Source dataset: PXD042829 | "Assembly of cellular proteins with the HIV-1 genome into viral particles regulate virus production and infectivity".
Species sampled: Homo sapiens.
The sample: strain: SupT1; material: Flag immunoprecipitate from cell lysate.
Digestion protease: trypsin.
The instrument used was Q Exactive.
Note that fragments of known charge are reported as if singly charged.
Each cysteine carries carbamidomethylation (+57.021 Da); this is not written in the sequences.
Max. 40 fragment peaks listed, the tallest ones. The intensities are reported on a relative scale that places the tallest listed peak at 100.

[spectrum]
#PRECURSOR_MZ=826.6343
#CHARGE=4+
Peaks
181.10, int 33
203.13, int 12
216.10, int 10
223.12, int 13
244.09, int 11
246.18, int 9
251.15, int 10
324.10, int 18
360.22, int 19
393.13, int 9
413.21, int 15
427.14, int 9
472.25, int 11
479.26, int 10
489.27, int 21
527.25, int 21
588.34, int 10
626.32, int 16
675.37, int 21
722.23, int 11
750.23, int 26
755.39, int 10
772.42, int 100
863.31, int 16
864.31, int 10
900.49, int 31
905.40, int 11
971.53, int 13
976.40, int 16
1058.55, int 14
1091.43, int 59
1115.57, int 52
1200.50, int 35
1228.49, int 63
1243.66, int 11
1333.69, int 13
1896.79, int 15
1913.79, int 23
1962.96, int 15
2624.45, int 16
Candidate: YCCEHLLDHITNNQDFKGSAGAPSVENVK (prob. 99%)
Modified residues: only the fixed ones; Molecular formula: C140H215N41O48S2; Calculated mass: 3302.5085 Da; Mass error: -0.1 ppm; Intensity explained: 82%; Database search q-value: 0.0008; Protein match: Protein phosphatase 1A (PPM1A, P35813); Taxon: Homo sapiens
Fragment matches: 216.10 [internal-TN] | 244.09 [internal-QD] | 246.18 [y_2] | 251.15 [internal-HL] | 324.10 [b_2] | 360.22 [y_3] | 413.21 [internal-PSVE] | 427.14 [internal-CEH] | 479.26 [internal-HLLD] | 489.27 [y_4] | 527.25 [internal-PSVEN] | 588.34 [y_5] | 626.32 [internal-PSVENV] | 675.37 [y_6] | 750.23 [b_5] | 755.39 [y_7-NH3] | 772.42 [y_7] | 863.31 [b_6] | 900.49 [y_9] | 971.53 [y_10] | 976.40 [b_7] | 1058.55 [y_11] | 1091.43 [b_8] | 1115.57 [y_12] | 1200.50 [a_9] | 1228.49 [b_9] | 1243.66 [y_13] | 1913.79 [b_15] | 1962.96 [y_19]